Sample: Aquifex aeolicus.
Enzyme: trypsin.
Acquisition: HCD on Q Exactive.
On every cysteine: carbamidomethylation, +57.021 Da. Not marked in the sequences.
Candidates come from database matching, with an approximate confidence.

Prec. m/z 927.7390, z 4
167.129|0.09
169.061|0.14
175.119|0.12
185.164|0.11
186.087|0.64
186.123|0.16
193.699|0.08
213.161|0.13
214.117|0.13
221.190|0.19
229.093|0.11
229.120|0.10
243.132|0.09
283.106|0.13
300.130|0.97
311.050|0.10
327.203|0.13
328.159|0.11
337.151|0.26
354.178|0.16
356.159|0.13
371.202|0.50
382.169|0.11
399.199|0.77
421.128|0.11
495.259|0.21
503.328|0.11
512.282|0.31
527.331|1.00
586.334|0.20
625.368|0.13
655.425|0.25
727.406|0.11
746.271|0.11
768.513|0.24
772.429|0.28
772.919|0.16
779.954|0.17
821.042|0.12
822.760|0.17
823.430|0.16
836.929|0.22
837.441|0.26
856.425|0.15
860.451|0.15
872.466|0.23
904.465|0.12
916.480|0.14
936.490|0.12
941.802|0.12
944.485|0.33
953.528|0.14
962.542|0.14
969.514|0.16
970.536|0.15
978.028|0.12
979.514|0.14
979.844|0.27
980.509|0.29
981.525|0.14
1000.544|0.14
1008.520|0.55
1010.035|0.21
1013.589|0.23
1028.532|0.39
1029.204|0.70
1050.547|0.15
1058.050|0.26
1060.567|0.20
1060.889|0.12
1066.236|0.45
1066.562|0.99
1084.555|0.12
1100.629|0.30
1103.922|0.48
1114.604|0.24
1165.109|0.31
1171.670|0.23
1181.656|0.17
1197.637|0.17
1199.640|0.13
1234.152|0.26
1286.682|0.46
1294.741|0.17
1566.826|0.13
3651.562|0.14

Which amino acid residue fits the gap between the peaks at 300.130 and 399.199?
Observed difference: 99.069. Matching residue: valine (V). Residue mass: 99.068.

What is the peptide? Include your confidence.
{"ANNVILFIDELHTLVGAGSAEGSIDASNMLKPALAR": "confident"}

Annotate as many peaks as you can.
169.061 (b2-17) | 175.119 (y1) | 185.164 (internal VI-28) | 186.087 (b2) | 186.123 (internal NV-28) | 213.161 (internal VI) | 214.117 (internal NV) | 229.093 (internal NN) | 229.120 (internal ID) | 243.132 (internal EL) | 283.106 (b3-17) | 300.130 (b3) | 327.203 (internal NVI) | 328.159 (internal NNV) | 371.202 (a4) | 382.169 (b4-17) | 399.199 (b4) | 495.259 (b5-17) | 512.282 (b5) | 527.331 (y5) | 586.334 (y11^2+) | 625.368 (b6) | 655.425 (y6) | 768.513 (y7) | 772.429 (b7) | 822.760 (y25^3+) | 836.929 (y16^2+) | 860.451 (y26^3+) | 872.466 (y17^2+) | 941.802 (y28^3+) | 944.485 (y19^2+) | 979.514 (y29^3+) | 979.844 (y29^3+ iso1) | 1000.544 (b9) | 1008.520 (y21^2+) | 1010.035 (b20-17^2+) | 1013.589 (y9) | 1028.532 (y30^3+) | 1058.050 (y22^2+) | 1066.236 (y31^3+) | 1066.562 (y31^3+ iso1) | 1100.629 (y10) | 1103.922 (y32^3+) | 1114.604 (y23^2+) | 1165.109 (y24^2+) | 1171.670 (y11) | 1286.682 (y12)